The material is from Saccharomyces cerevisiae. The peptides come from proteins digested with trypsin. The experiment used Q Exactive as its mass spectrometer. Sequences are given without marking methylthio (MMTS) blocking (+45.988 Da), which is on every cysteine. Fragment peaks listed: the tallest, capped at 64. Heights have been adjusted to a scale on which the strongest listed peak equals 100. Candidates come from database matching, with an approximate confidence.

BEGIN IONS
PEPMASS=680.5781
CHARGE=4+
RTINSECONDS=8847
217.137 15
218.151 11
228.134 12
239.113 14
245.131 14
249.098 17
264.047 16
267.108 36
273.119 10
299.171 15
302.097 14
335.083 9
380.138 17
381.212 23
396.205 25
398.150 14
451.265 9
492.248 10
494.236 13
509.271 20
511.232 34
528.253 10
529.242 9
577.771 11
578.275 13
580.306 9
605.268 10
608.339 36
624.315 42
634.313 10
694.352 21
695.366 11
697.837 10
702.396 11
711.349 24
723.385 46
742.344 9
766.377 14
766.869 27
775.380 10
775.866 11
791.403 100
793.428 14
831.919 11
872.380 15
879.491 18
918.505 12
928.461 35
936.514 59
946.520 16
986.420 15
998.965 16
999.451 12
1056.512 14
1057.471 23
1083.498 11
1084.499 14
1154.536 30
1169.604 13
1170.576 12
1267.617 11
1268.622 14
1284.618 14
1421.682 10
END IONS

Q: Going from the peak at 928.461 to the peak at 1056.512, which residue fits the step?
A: Difference 128.051, in line with glutamine (Q) (residue mass 128.059).

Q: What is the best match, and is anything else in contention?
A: HEMILVCNAIQHDLQHPNEYIR (0.99)

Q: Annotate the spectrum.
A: 791.403 y6; 723.385 b6; 624.315 b5; 267.108 b2; 928.461 y7; 511.232 b4; 766.869 y12-NH3(2+); 396.205 y6(2+); 711.349 y11(2+); 694.352 y5; 380.138 b3-H2O; 249.098 b2-H2O; 264.047 int(CN); 998.965 y16(2+); 299.171 int(NAI); 217.137 int(MI-CO); 986.420 b8; 872.380 b7; 239.113 a2; 1056.512 y8; 245.131 int(MI); 766.377 y12-H2O(2+); 398.150 b3; 494.236 int(IQHD); 1169.604 y9; 831.919 y13(2+); 775.380 y12(2+); 1421.682 y11; 335.083 int(CNA); 451.265 y3; 580.306 y4

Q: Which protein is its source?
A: Coatomer subunit beta (SEC26, P41810), residues 98 to 119.

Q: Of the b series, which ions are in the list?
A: b2, b3, b4, b5, b6, b7 and b8.